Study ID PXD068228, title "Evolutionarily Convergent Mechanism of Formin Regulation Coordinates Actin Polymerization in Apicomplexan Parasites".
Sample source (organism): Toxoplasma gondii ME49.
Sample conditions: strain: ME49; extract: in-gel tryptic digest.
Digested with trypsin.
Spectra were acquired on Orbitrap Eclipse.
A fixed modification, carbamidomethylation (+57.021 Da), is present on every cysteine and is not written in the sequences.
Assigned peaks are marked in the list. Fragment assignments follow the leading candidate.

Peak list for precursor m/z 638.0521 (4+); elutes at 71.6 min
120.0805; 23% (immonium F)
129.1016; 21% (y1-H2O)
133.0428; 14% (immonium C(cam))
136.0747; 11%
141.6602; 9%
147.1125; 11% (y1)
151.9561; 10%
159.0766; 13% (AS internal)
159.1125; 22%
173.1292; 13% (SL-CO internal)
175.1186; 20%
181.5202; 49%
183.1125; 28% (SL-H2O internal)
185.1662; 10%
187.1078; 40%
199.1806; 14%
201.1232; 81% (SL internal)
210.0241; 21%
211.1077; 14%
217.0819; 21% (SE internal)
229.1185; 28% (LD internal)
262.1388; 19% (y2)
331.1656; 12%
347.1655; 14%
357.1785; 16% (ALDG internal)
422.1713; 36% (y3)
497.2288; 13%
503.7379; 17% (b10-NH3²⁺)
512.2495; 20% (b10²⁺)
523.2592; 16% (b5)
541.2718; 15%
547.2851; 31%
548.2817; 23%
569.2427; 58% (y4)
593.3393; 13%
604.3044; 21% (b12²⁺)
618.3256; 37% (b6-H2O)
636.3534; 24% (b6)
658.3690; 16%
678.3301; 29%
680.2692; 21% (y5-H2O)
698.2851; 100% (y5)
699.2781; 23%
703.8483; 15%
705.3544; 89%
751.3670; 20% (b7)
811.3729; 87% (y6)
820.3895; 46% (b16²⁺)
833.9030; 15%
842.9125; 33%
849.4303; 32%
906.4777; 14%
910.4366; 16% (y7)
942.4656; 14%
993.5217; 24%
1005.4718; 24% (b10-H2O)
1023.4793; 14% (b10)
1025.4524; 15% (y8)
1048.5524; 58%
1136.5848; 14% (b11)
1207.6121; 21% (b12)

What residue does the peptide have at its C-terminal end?
Lysine, symbol K.

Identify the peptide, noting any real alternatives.
KHADALDGQSLASETDVIEFCDK (confidence 99%)

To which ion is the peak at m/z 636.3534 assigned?
m/z 636.3534 is due to b6, that is, the first 6 residues (KHADAL), charge 1+.

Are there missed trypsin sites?
The missed-cleavage count is 1, with no cut after K1.